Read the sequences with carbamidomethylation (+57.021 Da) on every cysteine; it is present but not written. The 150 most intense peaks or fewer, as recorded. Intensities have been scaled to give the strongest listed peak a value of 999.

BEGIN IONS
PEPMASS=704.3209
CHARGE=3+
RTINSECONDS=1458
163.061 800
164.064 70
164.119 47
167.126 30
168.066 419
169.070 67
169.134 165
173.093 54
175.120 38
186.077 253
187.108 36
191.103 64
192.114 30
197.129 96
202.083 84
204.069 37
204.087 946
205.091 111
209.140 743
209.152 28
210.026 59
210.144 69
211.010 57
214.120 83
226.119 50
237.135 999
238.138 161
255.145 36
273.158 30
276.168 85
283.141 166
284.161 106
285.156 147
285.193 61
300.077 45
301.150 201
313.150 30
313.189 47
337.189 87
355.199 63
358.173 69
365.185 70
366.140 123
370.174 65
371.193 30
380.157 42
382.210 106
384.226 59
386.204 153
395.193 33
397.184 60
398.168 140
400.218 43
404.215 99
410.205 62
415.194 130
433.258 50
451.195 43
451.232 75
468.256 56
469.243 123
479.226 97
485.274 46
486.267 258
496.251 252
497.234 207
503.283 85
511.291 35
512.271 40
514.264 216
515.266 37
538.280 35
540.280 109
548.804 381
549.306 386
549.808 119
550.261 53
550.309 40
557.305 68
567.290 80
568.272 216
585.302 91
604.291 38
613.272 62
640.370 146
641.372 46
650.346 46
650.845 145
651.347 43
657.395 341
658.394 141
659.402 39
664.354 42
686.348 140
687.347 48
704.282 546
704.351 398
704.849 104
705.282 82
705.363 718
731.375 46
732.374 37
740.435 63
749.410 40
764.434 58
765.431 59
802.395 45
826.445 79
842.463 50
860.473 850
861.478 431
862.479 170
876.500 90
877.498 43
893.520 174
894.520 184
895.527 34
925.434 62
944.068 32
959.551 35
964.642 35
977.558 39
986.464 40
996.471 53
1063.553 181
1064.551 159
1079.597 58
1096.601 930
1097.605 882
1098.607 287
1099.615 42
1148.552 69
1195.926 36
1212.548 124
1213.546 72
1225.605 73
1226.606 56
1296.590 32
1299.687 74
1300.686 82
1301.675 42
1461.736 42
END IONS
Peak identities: 657.40 = y(6); 237.14 = b(2); 433.26 = b(4); 640.37 = y(6)-NH3; 209.14 = a(2); 168.07 = ox HexNAc-2H2O; 186.08 = ox HexNAc-H2O; 204.09 = ox HexNAc; 366.14 = ox HexHexNAc; 548.80 = Y1 2+; 650.35 = Y2 2+; 731.38 = Y3 2+; 893.52 = Y0; 1096.60 = Y1; 1299.69 = Y2; 1461.74 = Y3; 284.16 = internal-PVS; 511.29 = internal-PVSLN; 169.07 = ox HexNAc-2H2O isotope; 205.09 = ox HexNAc isotope; 210.14 = a(2) isotope; 238.14 = b(2) isotope; 549.31 = Y1 2+ isotope; 549.81 = Y1 2+ 2nd isotope; 550.31 = Y1 2+ 3rd isotope; 641.37 = y(6)-NH3 isotope; 650.85 = Y2 2+ isotope; 651.35 = Y2 2+ 2nd isotope; 658.39 = y(6) isotope; 659.40 = y(6) 2nd isotope; 894.52 = Y0 isotope; 895.53 = Y0 2nd isotope; 1097.61 = Y1 isotope; 1098.61 = Y1 2nd isotope; 1099.62 = Y1 3rd isotope; 1300.69 = Y2 isotope
Rank 1: HVPVSLN[Glycan:HexNAc2Hex5]K at M+1 (prob. 0.90)
Formula: C86H144N14O46
Explained intensity: 43%
Order not shown by the fragments: H1-V2, P3-V4, S5-K8

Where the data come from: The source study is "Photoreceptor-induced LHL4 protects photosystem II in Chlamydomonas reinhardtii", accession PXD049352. In terms of species, the sample is from Chlamydomonas reinhardtii. Mildly lysed cells crosslinked with DMTMM, thylakoids purified and separated by BN-PAGE; LHL4 bands excised, re-crosslinked, in-gel digested; 180 min LC gradient, Orbitrap Exploris 480, stepped HCD, charge 3-8. The protease used was trypsin. Acquisition was done on Orbitrap Exploris 480.